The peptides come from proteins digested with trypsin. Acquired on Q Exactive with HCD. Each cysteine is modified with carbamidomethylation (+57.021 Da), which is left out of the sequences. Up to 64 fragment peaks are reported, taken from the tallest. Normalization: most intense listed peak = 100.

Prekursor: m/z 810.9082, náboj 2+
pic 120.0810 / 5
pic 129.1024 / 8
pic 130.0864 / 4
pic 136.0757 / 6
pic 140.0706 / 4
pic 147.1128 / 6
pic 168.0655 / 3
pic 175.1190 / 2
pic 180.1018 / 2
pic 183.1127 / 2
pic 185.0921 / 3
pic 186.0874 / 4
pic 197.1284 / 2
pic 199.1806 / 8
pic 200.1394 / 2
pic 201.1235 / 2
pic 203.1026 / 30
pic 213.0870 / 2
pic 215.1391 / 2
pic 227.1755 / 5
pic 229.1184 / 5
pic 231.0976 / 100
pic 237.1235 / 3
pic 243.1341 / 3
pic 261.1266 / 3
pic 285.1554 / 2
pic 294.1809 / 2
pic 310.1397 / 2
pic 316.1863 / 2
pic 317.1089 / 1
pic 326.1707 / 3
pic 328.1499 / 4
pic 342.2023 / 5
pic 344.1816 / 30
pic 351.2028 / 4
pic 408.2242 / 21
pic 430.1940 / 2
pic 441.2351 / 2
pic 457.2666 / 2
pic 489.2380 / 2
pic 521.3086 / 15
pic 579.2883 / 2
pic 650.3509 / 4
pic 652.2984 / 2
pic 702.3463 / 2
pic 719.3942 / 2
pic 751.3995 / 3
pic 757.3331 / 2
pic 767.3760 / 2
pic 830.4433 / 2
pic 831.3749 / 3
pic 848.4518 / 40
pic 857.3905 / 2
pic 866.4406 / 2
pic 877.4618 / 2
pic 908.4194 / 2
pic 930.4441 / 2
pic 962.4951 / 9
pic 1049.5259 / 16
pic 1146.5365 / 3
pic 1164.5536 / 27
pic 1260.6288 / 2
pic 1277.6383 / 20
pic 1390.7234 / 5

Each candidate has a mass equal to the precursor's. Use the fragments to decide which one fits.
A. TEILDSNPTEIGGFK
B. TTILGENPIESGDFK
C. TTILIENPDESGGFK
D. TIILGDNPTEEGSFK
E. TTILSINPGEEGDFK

Option: A; peptide: TEILDSNPTEIGGFK. b and y ions matched to peaks: 16 for A, 4 for B, 6 for C, 3 for D and 4 for E.

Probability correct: 0.99
Annotation: 231.10 b2 | 848.45 y8 | 203.10 a2 | 344.18 b3 | 1164.55 y11 | 408.22 y4 | 1277.64 y12 | 1049.53 y10 | 521.31 y5 | 962.50 y9 | 199.18 int. IL-CO | 129.10 y1-H2O | 147.11 y1 | 1390.72 y13 | 342.20 int. ILD | 227.18 int. IL | 120.08 immonium F | 229.12 int. LD | 650.35 y6 | 351.20 y3 | 130.09 y1-NH3 | 328.15 int. PTE | 751.40 y7 | 326.17 b3-H2O | 243.13 int. EI | 1146.54 y11-H2O | 457.27 b4 | 215.14 int. EI-CO | 441.24 int. PTEI | 294.18 y2 | 201.12 int. LD-CO | 316.19 a3 | 310.14 int. PTE-H2O | 213.09 b2-H2O | 830.44 y8-H2O | 430.19 int. LDSN | 317.11 int. DSN